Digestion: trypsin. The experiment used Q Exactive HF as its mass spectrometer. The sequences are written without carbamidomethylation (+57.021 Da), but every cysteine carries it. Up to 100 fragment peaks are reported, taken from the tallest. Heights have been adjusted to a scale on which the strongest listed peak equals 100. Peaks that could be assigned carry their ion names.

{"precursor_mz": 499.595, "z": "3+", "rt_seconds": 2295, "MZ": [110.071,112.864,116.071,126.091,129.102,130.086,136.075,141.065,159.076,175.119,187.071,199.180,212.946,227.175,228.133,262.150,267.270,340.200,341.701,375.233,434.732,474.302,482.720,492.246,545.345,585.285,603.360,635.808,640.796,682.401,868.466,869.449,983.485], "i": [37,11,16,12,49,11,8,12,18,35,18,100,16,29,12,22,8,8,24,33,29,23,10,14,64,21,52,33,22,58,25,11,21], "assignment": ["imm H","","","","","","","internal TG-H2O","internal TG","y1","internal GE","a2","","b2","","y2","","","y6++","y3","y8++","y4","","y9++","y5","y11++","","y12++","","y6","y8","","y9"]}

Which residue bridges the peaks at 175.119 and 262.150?
A difference of 87.031 is observed; it matches serine (S), residue mass 87.032.

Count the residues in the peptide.
14 residues long.

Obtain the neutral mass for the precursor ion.
The calculation (m/z − 1.00728) × 3 returns 1495.763 Da.

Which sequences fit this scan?
* LLTGEDGEHAVLSR (99%)

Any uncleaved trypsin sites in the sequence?
It has none.

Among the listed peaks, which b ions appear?
b2.